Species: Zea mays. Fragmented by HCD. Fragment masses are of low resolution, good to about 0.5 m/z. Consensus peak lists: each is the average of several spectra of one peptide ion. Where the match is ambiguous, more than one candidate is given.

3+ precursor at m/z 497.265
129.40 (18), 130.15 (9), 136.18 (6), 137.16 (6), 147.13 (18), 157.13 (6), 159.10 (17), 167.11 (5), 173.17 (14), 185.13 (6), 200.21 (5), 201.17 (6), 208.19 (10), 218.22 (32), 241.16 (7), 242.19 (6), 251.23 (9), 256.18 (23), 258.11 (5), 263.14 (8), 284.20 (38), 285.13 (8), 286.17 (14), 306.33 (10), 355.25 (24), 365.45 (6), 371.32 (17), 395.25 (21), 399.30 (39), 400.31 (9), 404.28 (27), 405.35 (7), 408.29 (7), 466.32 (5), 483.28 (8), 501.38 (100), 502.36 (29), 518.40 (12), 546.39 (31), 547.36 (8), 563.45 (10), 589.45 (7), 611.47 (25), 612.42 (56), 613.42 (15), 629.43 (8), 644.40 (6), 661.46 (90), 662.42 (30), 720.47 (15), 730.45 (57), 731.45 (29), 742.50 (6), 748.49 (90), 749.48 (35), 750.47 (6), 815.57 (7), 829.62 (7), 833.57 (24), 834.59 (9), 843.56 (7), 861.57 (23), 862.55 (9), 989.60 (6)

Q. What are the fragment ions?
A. 130.15 -> y1-17, 147.13 -> y1, 159.10 -> Imm-W, 201.17 -> y2-17, 218.22 -> y2, 251.23 -> y4^2, 286.17 -> b2, 371.32 -> a3, 399.30 -> b3, 400.31 -> b3 isotope, 404.28 -> y3, 405.35 -> y3 isotope, 483.28 -> y4-18, 501.38 -> y4, 502.36 -> y4 isotope, 518.40 -> a4, 546.39 -> b4 or y9^2, 611.47 -> y5-18, 612.42 -> y5-17, 613.42 -> y5-17 isotope, 629.43 -> y5, 644.40 -> b5-17, 661.46 -> b5, 662.42 -> b5 isotope, 730.45 -> b6-18, 731.45 -> b6-18 isotope, 742.50 -> y6, 748.49 -> b6, 749.48 -> b6 isotope, 829.62 -> y7, 843.56 -> b7-18, 861.57 -> b7, 862.55 -> b7 isotope, 989.60 -> b8

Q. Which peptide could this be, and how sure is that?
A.
1. REIFDSLQPWAK [confident]

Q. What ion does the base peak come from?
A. m/z 501.38 is y4: the last 4 residues (PWAK), charge 1+.

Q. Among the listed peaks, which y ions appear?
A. y1, y2, y3, y4, y5, y6 and y7.